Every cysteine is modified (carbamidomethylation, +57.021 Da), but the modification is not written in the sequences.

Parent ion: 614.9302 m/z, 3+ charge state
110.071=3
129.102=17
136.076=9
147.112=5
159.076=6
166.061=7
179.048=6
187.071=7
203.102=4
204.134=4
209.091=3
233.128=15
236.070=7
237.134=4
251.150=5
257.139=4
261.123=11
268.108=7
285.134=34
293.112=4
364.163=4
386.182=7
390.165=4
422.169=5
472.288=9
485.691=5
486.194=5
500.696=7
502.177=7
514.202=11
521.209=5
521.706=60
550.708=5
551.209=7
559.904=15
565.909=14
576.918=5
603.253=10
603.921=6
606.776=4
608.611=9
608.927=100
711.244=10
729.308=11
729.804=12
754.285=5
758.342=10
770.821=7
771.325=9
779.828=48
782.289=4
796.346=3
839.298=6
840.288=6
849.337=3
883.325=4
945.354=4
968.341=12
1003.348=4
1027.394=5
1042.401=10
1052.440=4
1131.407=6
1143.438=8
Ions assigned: immonium H (110.071), y1-H2O (129.102), immonium Y (136.076), y1 (147.112), TG internal (159.076), GE internal (187.071), y2 (204.134), PY-CO internal (233.128), a2 (257.139), PY internal (261.123), b2 (285.134), YE internal (293.112), y3 (364.163), b3 (386.182), PYE internal (390.165), y14^3 (565.909), precursor-H2O^3 (608.927), y12^2 (729.308), y12^2+i (729.804), y6 (754.285), y13-H2O^2 (770.821), y13-H2O^2+i (771.325), y13^2 (779.828), y7 (883.325), y9 (1143.438)
Proposed peptide: FHTGEKPYECTECGK 99%
Modifications: only the fixed ones; Calculated monoisotopic mass: 1841.7713 Da; Precursor mass error: -1.4 ppm; Intensity explained: 54%; Stretches of unproven order: G4-K6, P7-Y8, C10-E12

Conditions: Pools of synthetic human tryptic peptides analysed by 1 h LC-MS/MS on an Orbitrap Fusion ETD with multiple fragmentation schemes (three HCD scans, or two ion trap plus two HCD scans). Recorded for this sample: run type: standard. Fragmentation mode: HCD. The sample consists of synthetic peptides.